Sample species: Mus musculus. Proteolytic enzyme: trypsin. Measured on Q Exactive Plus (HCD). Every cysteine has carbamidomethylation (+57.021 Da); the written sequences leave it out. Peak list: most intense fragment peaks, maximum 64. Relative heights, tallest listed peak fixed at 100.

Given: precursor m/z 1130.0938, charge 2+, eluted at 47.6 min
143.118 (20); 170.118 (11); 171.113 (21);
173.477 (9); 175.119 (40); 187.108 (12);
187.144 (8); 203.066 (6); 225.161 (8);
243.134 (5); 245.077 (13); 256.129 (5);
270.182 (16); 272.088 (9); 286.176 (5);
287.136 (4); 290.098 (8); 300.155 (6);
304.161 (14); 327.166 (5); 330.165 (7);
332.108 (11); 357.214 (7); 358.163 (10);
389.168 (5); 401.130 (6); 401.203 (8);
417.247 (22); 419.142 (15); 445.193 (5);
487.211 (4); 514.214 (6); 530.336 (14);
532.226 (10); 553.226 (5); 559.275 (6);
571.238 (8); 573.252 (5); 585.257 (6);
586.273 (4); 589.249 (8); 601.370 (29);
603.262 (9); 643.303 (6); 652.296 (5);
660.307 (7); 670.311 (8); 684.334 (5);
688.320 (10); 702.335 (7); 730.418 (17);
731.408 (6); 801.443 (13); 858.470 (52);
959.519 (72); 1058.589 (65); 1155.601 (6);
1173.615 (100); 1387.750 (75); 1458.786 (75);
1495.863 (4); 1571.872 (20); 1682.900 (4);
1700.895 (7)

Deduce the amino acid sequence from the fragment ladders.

The 2+ precursor at m/z 1130.0938 corresponds to a neutral mass of 2258.173 Da.

y series, C-terminal residue first, counted from water plus a proton (19.018):
y1 175.119: +156.101 = R
y2 304.161: +129.042 = E
y3 417.247: +113.086 = L/I
y4 530.336: +113.089 = L/I
y5 601.370: +71.034 = A
y6 730.418: +129.048 = E
y7 801.443: +71.025 = A
y8 858.470: +57.027 = G
y9 959.519: +101.049 = T
y10 1058.589: +99.070 = V
y11 1173.615: +115.026 = D
y? 1387.750: +214.135 = a gap (could be L/I + T, in either order)
y? 1458.786: +71.036 = A
y? 1571.872: +113.086 = L/I
From the last y ion to the whole peptide (MH+): 687.31 = a gap of unknown composition

b series, read from the N-terminus, starting from a proton (1.007):
b2 171.113: +170.106 = a gap (could be A + V, or G + L/I, in either order)
b3 270.182: +99.069 = V
b4 357.214: +87.032 = S
b6 559.275: +202.061 = a gap (could be A + M, or D + S, in either order)
b7 688.320: +129.045 = E

That gives (170.106 Da)VS(202.061 Da)ELA(214.135 Da)DVTGAEALLER; these steps do not settle the rest. Mass does not tell L from I, so L stands for either.

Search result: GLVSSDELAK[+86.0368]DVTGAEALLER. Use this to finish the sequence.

170.106 Da is GL, whose residues add up to 170.106.
202.061 Da is SD, whose residues add up to 202.059.
214.135 Da is K[+86.0368], whose residues add up to 214.132.
Total: 2258.164 Da calculated, 2258.173 Da from the precursor.

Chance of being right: 0.90
Identified fragments:
y11 1173.62
y12 1387.75
y13 1458.79
y9 959.52
y10 1058.59
y8 858.47
y1 175.12
y5 601.37
y3 417.25
b2 171.11
y14 1571.87
a2 143.12
y6 730.42
b3 270.18
int. SSDE 419.14
y2 304.16
y4 530.34
int. DE 245.08
y7 801.44
int. VS 187.11
int. SDE 332.11
int. DEL 358.16
b7 688.32
int. SSD-H2O 272.09
int. AK[+86.0368]D 401.20
b7-H2O 670.31
int. SSD 290.10
b4 357.21
int. K[+86.0368]D 330.17
y11-H2O 1155.60
b6 559.28
int. SD 203.07
int. SDEL 445.19
int. AK[+86.0368] 286.18
int. EL 243.13
int. VSSD 389.17
y15-H2O 1682.90
y2-NH3 287.14